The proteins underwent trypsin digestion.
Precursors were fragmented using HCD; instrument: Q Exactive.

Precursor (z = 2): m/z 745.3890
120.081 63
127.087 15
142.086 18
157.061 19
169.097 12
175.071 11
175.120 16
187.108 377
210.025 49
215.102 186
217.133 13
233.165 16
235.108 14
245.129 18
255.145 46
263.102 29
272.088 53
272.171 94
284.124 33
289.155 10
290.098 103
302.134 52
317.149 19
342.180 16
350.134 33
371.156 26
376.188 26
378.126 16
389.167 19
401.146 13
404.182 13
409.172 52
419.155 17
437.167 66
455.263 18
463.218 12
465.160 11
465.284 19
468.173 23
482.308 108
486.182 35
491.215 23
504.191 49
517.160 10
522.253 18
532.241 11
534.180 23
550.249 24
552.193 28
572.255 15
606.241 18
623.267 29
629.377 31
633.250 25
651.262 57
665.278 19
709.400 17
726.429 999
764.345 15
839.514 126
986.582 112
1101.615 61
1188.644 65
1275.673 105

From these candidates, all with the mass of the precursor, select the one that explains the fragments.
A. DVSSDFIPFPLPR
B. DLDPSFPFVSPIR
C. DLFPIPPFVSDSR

A
Matched b and y ions by option: 16 for A, 1 for B and 2 for C.

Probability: 99%
Peak annotations:
  175.120 y1
  272.171 y2
  482.308 y4
  629.377 y5
  726.429 y6
  839.514 y7
  986.582 y8
  1101.615 y9
  1188.644 y10
  1275.673 y11
  215.102 b2
  302.134 b3
  389.167 b4
  504.191 b5
  651.262 b6
  764.345 b7
  255.145 y2-NH3
  465.284 y4-NH3
  709.400 y6-NH3
  284.124 b3-H2O
  371.156 b4-H2O
  486.182 b5-H2O
  633.250 b6-H2O
  187.108 a2
  623.267 a6
  157.061 internal SS-H2O
  175.071 internal SS
  217.133 internal PF-CO
  235.108 internal DF-CO
  245.129 internal PF
  263.102 internal DF
  272.088 internal SSD-H2O
  290.098 internal SSD
  342.180 internal PFP
  350.134 internal SDF
  376.188 internal DFI
  437.167 internal SSDF
  455.263 internal IPFP
  463.218 internal SDFI
  120.081 F immonium